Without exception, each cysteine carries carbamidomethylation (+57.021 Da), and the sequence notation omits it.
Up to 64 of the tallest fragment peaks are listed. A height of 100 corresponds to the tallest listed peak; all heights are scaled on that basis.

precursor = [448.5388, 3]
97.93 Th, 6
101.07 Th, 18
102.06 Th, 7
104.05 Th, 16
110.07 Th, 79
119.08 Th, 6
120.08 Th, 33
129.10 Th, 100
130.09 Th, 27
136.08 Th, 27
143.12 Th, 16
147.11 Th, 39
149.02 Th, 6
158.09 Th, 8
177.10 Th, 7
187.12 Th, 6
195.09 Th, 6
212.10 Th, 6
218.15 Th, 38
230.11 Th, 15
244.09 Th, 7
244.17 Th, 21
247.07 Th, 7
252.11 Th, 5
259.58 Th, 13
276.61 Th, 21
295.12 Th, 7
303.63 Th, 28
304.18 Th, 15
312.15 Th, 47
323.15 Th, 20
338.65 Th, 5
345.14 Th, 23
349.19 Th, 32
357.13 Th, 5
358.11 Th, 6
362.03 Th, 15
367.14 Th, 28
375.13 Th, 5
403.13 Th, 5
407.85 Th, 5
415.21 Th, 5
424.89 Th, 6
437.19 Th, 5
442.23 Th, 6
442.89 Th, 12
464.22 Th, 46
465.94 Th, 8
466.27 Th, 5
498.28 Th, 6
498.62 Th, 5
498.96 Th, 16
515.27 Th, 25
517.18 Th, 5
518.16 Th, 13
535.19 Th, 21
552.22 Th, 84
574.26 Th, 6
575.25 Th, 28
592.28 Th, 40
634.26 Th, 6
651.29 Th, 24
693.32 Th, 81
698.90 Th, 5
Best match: NAHNDVTQDMAK
ID confidence: 99%
Mods: none | Chemical formula: C53H86N18O21S | From protein: folate gamma-glutamyl hydrolase (NEMVEDRAFT_v1g182128, A7RUK5) | Neutral mass: 1342.595 Da
Explained peaks: immonium Q (101.07), immonium M (104.05), immonium H (110.07), y1-H2O (129.10), y1-NH3 (130.09), y1 (147.11), a2 (158.09), TQ-H2O internal (212.10), y2 (218.15), TQ internal (230.11), QD internal (244.09), DM internal (247.07), HN internal (252.11), b5²⁺ (276.61), b3 (323.15), y6-NH3²⁺ (338.65), TQD internal (345.14), y3 (349.19), HND internal (367.14), QDM internal (375.13), b4 (437.19), y4 (464.22), b5-NH3 (535.19), b5 (552.22), y5-H2O (574.26), y5-NH3 (575.25), y5 (592.28), b6-NH3 (634.26), b6 (651.29), y6 (693.32)

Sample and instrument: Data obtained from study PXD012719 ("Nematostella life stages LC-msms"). In terms of species, the sample is from Nematostella vectensis. Digestion was done with trypsin. Spectra from Q Exactive, fragmentation method HCD.